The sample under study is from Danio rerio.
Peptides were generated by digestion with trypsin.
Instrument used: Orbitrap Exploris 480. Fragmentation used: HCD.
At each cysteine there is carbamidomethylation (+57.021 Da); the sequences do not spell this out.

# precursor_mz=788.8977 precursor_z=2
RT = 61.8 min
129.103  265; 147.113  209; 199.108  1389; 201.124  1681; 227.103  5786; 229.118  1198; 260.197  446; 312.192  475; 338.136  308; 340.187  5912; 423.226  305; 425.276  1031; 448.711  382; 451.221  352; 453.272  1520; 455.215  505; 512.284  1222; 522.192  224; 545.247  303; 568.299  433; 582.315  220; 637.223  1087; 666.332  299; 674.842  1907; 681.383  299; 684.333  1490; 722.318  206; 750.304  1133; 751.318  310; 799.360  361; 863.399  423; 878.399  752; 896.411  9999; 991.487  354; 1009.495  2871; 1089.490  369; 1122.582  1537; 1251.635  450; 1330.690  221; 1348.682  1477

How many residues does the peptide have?
14 residues.

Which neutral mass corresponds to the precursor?
Neutral mass: 1575.781 Da; formula: (m/z − 1.00728) × 2.

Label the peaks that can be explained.
* 147.113 = y1 +K
* 260.197 = y2 +L
* 512.284 = y4 +HD
* 684.333 = y6 +GD
* 799.360 = y7 +D
* 896.411 = y8 +P
* 448.711 = y8²⁺
* 1009.495 = y9 +L
* 1122.582 = y10 +I
* 1251.635 = y11 +E
* 1348.682 = y12 +P
* 674.842 = y12²⁺
* 229.118 = b2 +VE
* 455.215 = b4 +PE
* 568.299 = b5 +I
* 681.383 = b6 +L
* 129.103 = y1-H2O
* 878.399 = y8-H2O
* 991.487 = y9-H2O
* 201.124 = a2
* 199.108 = internal EP-CO
* 227.103 = internal EP
* 340.187 = internal PEI
* 453.272 = internal PEIL
* 522.192 = internal PDGDH
* 637.223 = internal PDGDHD

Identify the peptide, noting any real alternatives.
{"VEPEILPDGDHDLK": "near certain, 99%"}

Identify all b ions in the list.
b2, b4, b5 and b6.